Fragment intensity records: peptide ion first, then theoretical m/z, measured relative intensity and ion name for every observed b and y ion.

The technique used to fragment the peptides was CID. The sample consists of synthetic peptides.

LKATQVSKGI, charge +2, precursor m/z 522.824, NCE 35
BEGIN PEAKS
189.123 / 4 "y2"
242.186 / 22 "b2"
313.223 / 7 "b3"
317.218 / 8 "y3"
404.250 / 24 "y4"
414.271 / 5 "b4"
428.766 / 9 "b8(2+)"
457.277 / 17 "b9(2+)"
466.282 / 43 "y9(2+)"
503.319 / 17 "y5"
542.330 / 6 "b5"
631.377 / 8 "y6"
641.398 / 23 "b6"
728.430 / 17 "b7"
732.425 / 25 "y7"
803.462 / 100 "y8"
856.525 / 18 "b8"
913.547 / 2 "b9"
931.557 / 3 "y9"
END PEAKS

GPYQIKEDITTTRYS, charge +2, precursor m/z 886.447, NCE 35
BEGIN PEAKS
318.145 / 5 "b3"
408.716 / 2 "b7(2+)"
425.214 / 7 "y3"
446.203 / 16 "b4"
478.738 / 1 "y8(2+)"
522.772 / 2 "b9(2+)"
526.262 / 13 "y4"
543.259 / 7 "y9(2+)"
559.287 / 19 "b5"
573.295 / 2 "b10(2+)"
607.307 / 5 "y10(2+)"
623.819 / 5 "b11(2+)"
627.310 / 26 "y5"
663.849 / 2 "y11(2+)"
674.343 / 1 "b12(2+)"
687.382 / 8 "b6"
727.878 / 10 "y12(2+)"
728.357 / 60 "y6"
752.394 / 66 "b13(2+)"
809.410 / 26 "y13(2+)"
816.425 / 19 "b7"
833.925 / 52 "b14(2+)"
841.441 / 61 "y7"
857.936 / 3 "y14(2+)"
931.452 / 35 "b8"
956.468 / 49 "y8"
1044.536 / 22 "b9"
1085.511 / 89 "y9"
1145.584 / 9 "b10"
1213.606 / 100 "y10"
1246.631 / 4 "b11"
1326.690 / 36 "y11"
1347.679 / 5 "b12"
1454.749 / 9 "y12"
1617.812 / 3 "y13"
END PEAKS

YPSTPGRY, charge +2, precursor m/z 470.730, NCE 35
BEGIN PEAKS
182.081 / 4 "y1"
246.632 / 12 "y4(2+)"
261.123 / 33 "b2"
348.155 / 6 "b3"
380.193 / 12 "b7(2+)"
389.198 / 100 "y7(2+)"
395.204 / 3 "y3"
449.203 / 14 "b4"
492.257 / 62 "y4"
593.304 / 16 "y5"
603.277 / 3 "b6"
680.336 / 64 "y6"
759.378 / 4 "b7"
777.389 / 8 "y7"
END PEAKS

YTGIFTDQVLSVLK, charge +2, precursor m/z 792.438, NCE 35
BEGIN PEAKS
260.197 / 3 "y2"
265.118 / 5 "b2"
322.140 / 6 "b3"
359.265 / 4 "y3"
435.224 / 13 "b4"
446.297 / 22 "y4"
559.381 / 10 "y5"
575.329 / 7 "y10(2+)"
582.292 / 6 "b5"
631.871 / 1 "y11(2+)"
658.450 / 11 "y6"
660.382 / 7 "y12(2+)"
683.340 / 4 "b6"
710.906 / 5 "y13(2+)"
786.508 / 2 "y7"
901.535 / 19 "y8"
926.425 / 2 "b8"
1002.583 / 45 "y9"
1025.494 / 4 "b9"
1138.578 / 11 "b10"
1149.651 / 100 "y10"
1225.610 / 3 "b11"
1262.735 / 4 "y11"
1319.757 / 14 "y12"
1324.678 / 3 "b12"
1420.805 / 2 "y13"
1437.762 / 3 "b13"
END PEAKS

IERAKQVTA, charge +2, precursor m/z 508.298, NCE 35
BEGIN PEAKS
191.103 / 15 "y2"
243.134 / 6 "b2"
290.171 / 3 "y3"
299.687 / 1 "b5(2+)"
363.716 / 7 "b6(2+)"
387.235 / 14 "y7(2+)"
399.235 / 31 "b3"
413.251 / 76 "b7(2+)"
418.230 / 7 "y4"
451.756 / 8 "y8(2+)"
463.775 / 100 "b8(2+)"
470.272 / 5 "b4"
546.325 / 2 "y5"
598.367 / 28 "b5"
617.362 / 3 "y6"
726.426 / 25 "b6"
773.463 / 5 "y7"
825.494 / 41 "b7"
END PEAKS

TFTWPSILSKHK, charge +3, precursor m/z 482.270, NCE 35
BEGIN PEAKS
249.123 / 24 "b2"
250.153 / 3 "y4(2+)"
284.172 / 2 "y2"
306.695 / 1 "y5(2+)"
350.171 / 3 "b3"
455.279 / 11 "y8(2+)"
499.299 / 2 "y4"
536.250 / 1 "b4"
548.319 / 15 "y9(2+)"
581.319 / 3 "b10(2+)"
598.843 / 100 "y10(2+)"
649.848 / 4 "b11(2+)"
672.377 / 5 "y11(2+)"
909.552 / 1 "y8"
END PEAKS